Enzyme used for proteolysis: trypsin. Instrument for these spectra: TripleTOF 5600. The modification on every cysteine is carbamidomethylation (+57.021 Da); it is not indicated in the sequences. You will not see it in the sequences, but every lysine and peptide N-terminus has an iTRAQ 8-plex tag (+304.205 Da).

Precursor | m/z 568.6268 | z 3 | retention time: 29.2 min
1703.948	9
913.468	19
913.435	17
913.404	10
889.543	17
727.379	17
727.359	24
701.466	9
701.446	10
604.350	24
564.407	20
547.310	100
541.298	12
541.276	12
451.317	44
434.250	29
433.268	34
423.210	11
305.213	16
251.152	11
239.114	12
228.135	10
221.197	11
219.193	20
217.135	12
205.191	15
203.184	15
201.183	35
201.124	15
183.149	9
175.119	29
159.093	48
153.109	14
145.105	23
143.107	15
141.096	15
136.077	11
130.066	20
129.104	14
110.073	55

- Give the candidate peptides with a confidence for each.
  - QNPFWWTHQR (very high)

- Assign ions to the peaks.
  159.093 (Imm-W) | 175.119 (y1) | 423.210 (y3-NH3) | 433.268 (b1) | 541.276 (y4) | 547.310 (b2) | 727.359 (y5) | 913.435 (y6)

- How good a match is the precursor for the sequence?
  Expected m/z 568.6284; deviation -2.9 ppm.

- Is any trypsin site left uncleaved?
  The peptide contains none.